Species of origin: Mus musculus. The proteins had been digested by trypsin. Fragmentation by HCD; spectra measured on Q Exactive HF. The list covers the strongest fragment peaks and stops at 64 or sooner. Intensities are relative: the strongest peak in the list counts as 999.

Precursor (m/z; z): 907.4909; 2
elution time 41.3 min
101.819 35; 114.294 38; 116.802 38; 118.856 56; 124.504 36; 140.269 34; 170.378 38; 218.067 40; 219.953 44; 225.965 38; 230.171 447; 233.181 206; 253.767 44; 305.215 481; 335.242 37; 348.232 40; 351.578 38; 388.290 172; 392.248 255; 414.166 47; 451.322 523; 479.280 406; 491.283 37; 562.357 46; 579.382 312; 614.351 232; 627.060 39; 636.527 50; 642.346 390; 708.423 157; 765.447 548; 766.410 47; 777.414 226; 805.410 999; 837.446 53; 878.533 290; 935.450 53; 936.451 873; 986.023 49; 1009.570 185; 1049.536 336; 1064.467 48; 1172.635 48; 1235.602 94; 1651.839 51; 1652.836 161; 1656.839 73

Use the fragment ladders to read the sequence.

Charge 2+ and m/z 907.4909 put the neutral mass of the precursor at 1812.967 Da.

The y ladder begins at 19.018 (water plus a proton) and is read from the C-terminus:
y1 451.322: +432.304 = K(+304.21)
y2 579.382: +128.060 = Q
y3 708.423: +129.041 = E
y4 765.447: +57.024 = G
y5 878.533: +113.086 = L/I
y6 1009.570: +131.037 = M
y7 1172.635: +163.065 = Y
From the last y ion to the whole peptide (MH+): 641.34 = an unread stretch

b ladder, starting at 1.007 for a proton, read from the N-terminus:
b1 392.248: +391.241 = S with the terminal +304.21
b2 479.280: +87.032 = S
b3 642.346: +163.066 = Y
b4 805.410: +163.064 = Y
b5 936.451: +131.041 = M
b6 1049.536: +113.085 = L/I
b(n) 1235.602: +186.066 = maybe W, or A + D, or E + G; order not shown
MH+ less water exceeds the last b ion by 560.36, corresponding to maybe K(+304.21) + Q; order not shown

The match is the peptide (tmtpro)-SSYYMIGEQK(tmtpro). Its calculated mass is 1812.958 Da. The steps do not tell L from I, so the letters chosen there are not shown by the ladders.

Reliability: 99%
What each peak is:
451.322,y1+
579.382,y2+
708.423,y3+
765.447,y4+
878.533,y5+
1009.570,y6+
1172.635,y7+
392.248,b1+
479.280,b2+
642.346,b3+
805.410,b4+
936.451,b5+
1049.536,b6+
1235.602,b8+
562.357,y2-NH3+
614.351,a3+
777.414,a4+
414.166,int(SYY)
305.215,whole tag